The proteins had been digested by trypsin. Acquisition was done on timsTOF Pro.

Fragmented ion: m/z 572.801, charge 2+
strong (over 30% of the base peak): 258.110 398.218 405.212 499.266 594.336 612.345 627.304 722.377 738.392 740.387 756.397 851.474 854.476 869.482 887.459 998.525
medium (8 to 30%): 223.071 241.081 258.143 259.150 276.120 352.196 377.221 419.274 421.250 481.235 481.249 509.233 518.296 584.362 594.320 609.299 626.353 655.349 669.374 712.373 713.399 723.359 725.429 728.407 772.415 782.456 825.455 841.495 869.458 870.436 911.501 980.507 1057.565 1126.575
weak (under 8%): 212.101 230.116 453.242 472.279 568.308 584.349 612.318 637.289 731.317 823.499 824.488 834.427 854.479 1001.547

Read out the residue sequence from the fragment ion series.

The uncharged mass of the precursor at m/z 572.801 (2+) is 1143.587 Da.

Reading from the C-terminal end, the y series starts at water plus a proton (19.018):
y2 276.120: +257.102 = perhaps A + W, or C(+57.02) + P, or E + Q (order unknown)
y? 627.304: +351.184 = a gap, not read here
y? 740.387: +113.083 = L/I
y? 887.459: +147.072 = F
y? 1057.565: +170.106 = perhaps A + V, or G + L/I (order unknown)
The whole peptide (MH+) lies 87.03 above the last y ion, matching S

b ladder, starting at 1.007 for a proton, read from the N-terminus:
b? 258.143: +257.136 = perhaps A + W, or E + K, or R + T (order unknown)
b? 405.212: +147.069 = F
b? 518.296: +113.084 = L/I
b? 655.349: +137.053 = H
b? 756.397: +101.048 = T
b? 869.482: +113.085 = L/I
b? 998.525: +129.043 = E
Between the last b ion and the whole peptide (MH+ - H2O): 128.06 = Q

These singly charged ions give only part of the sequence: S(170.106 Da)FLHTLEQ. L stands for leucine or isoleucine, which have the same mass.

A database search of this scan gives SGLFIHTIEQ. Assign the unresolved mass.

GL accounts for the 170.106 gap (calc. 170.106).
Whole peptide: calculated 1143.592 Da, measured 1143.587.

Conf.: 99%
Fragment matches: 740.39 is y6+, 887.46 is y7+, 627.30 is y5+, 998.53 is b9+, 851.47 is b8-H2O+, 756.40 is b7+, 869.48 is b8+, 258.11 is y2-H2O+, 499.27 is FIHT internal, 738.39 is b7-H2O+, 405.21 is b4+, 722.38 is y6-H2O+, 398.22 is FIH internal, 870.44 is y7-NH3+, 655.35 is b6+, 609.30 is y5-H2O+, 481.24 is HTIE internal, 258.14 is b3+, 980.51 is b9-H2O+, 276.12 is y2+, 352.20 is IHT internal, 728.41 is a7+, 869.46 is y7-H2O+, 723.36 is y6-NH3+, 518.30 is b5+, 1057.57 is y9+